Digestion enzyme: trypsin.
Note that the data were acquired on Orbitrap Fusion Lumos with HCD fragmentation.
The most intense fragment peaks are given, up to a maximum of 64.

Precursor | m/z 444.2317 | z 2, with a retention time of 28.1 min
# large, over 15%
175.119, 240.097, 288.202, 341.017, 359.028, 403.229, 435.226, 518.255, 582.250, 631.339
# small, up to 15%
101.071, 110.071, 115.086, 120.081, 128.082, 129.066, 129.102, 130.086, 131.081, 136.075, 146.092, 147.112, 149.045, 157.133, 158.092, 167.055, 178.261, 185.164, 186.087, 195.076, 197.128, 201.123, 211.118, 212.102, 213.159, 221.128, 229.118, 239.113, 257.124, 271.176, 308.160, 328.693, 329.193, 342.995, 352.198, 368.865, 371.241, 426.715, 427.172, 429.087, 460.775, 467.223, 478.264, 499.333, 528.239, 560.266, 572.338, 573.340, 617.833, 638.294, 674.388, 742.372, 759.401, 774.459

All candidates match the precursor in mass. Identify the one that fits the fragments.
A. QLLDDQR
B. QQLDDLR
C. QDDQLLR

B fits best. Matched b and y ions: 2 for A, 7 for B and 3 for C.

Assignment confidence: 0.99
Fragment assignments:
101.071	a1
158.092	y1-NH3
175.119	y1
201.123	internal LD-CO
229.118	internal LD
239.113	b2-H2O
240.097	b2-NH3
257.124	b2
271.176	y2-NH3
288.202	y2
352.198	b3-H2O
403.229	y3
435.226	precursor-H2O(2+)
467.223	b4-H2O
518.255	y4
582.250	b5-H2O
631.339	y5
742.372	y6-NH3
759.401	y6